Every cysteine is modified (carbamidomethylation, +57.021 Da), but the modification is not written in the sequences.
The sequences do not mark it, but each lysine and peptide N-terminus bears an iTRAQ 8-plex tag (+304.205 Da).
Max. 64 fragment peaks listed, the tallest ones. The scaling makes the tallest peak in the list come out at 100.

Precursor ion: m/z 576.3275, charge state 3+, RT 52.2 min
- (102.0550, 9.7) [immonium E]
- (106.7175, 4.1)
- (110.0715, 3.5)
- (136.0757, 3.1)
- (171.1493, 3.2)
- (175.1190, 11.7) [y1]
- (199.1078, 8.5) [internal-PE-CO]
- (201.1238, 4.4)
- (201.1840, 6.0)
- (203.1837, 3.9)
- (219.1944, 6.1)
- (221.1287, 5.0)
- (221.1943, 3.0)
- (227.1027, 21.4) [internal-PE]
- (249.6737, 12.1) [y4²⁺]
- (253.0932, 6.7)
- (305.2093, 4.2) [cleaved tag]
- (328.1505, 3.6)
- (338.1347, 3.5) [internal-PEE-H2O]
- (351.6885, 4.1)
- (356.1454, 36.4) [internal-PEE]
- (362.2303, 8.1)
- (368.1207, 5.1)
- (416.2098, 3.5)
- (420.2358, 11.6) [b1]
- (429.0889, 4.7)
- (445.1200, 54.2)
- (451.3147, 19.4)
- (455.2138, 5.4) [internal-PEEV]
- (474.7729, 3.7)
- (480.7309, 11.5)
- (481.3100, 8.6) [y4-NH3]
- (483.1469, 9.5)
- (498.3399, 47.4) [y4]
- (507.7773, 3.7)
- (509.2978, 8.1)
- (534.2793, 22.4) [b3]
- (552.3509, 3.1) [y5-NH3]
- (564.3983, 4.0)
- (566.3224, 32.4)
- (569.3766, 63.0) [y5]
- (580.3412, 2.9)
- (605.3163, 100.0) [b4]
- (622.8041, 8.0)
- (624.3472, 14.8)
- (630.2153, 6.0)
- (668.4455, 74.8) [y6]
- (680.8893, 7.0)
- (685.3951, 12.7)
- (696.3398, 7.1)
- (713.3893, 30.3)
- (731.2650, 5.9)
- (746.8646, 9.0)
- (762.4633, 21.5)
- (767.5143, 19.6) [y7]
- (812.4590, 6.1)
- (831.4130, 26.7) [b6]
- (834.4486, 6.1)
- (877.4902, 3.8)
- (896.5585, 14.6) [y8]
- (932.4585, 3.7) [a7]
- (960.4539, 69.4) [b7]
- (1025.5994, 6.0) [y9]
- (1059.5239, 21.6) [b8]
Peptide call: DGGAPEEVVAPLLR 99%
Mods: only the fixed ones | Elemental formula: C69[13C]7H127N20[15N]O24 | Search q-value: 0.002

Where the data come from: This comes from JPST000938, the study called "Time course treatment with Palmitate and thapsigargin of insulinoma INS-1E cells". Origin (species): Rattus rattus. Sample conditions: material: INS-1E insulinoma cells; strain: INS-1E. Protease used: trypsin. Recorded with HCD fragmentation (instrument: LTQ Orbitrap Velos).